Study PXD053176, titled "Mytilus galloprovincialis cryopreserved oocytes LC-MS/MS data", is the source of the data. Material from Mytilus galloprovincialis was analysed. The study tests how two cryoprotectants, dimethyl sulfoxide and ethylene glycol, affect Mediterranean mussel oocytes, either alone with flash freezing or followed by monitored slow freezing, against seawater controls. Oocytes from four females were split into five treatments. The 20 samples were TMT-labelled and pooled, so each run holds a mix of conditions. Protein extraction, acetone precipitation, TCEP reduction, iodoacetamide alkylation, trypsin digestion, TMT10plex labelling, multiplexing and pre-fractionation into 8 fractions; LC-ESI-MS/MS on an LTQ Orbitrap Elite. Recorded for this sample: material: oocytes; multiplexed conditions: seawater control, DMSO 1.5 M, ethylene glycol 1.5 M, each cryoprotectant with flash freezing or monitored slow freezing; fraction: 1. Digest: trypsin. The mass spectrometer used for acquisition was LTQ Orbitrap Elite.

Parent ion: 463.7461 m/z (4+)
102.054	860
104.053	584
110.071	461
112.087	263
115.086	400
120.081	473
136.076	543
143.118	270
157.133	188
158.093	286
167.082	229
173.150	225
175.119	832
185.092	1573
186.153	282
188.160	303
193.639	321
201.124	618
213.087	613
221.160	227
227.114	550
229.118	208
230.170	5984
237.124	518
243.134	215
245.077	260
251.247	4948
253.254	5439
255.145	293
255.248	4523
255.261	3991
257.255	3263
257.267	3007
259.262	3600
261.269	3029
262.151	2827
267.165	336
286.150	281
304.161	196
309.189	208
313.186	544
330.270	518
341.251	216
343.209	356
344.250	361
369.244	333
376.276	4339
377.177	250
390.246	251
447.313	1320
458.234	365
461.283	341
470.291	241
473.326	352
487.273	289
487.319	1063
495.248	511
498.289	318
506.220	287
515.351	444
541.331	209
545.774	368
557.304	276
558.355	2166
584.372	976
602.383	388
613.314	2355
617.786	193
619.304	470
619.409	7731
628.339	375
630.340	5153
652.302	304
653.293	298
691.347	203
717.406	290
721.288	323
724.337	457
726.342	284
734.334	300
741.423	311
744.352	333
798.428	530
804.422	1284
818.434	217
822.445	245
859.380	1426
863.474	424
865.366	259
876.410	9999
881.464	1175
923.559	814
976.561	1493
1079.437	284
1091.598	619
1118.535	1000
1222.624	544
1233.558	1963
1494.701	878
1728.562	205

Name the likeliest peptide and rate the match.
[+229.1629]-REDMDLEDSRK[+229.1629]
Probability correct: 0.99

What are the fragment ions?
b5 at 876.410; y3 at 619.409; intact tag at 230.170; b3 at 630.340; y1 at 376.276; b3-NH3 at 613.314; b8 at 1233.558; y6 at 976.561; b5-NH3 at 859.380; a2 at 487.319; b7 at 1118.535; imm E at 102.054; y7 at 1091.598; imm M at 104.053; y8 at 1222.624; b6^2 at 495.248; y2-NH3 at 515.351; y5 at 863.474; y3-NH3 at 602.383; b4-NH3 at 744.352; b1^2 at 193.639; b2-NH3 at 498.289; y4-NH3 at 717.406; imm R-NH3 at 112.087

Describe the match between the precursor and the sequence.
m/z calculated: 463.7463. Resulting error: -0.5 ppm.

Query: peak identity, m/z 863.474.
m/z 863.474 is due to y5, that is, the last 5 residues (EDSRK), charge 1+.

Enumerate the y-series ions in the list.
y1, y3, y5, y6, y7 and y8.

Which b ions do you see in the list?
b1, b3, b5, b6, b7 and b8.